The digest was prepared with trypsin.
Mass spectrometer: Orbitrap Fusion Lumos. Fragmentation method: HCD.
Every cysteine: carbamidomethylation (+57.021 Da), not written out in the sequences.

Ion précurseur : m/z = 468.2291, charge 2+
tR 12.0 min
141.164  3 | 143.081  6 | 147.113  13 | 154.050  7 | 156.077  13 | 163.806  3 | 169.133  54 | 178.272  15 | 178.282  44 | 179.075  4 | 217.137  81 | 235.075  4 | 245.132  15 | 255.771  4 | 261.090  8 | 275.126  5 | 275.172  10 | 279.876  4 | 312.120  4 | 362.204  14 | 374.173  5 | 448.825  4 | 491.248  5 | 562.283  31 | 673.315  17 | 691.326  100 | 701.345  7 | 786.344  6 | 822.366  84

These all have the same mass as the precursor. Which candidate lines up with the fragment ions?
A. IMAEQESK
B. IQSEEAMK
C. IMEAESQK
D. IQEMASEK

C, which is IMEAESQK. Matched fragment ions of the b and y series: 5 for A, 2 for B, 9 for C and 2 for D.

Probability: 99%
Marked peaks: 147.113 y1 | 275.172 y2 | 362.204 y3 | 491.248 y4 | 562.283 y5 | 691.326 y6 | 822.366 y7 | 245.132 b2 | 374.173 b3 | 673.315 y6-H2O | 217.137 a2 | 261.090 int ME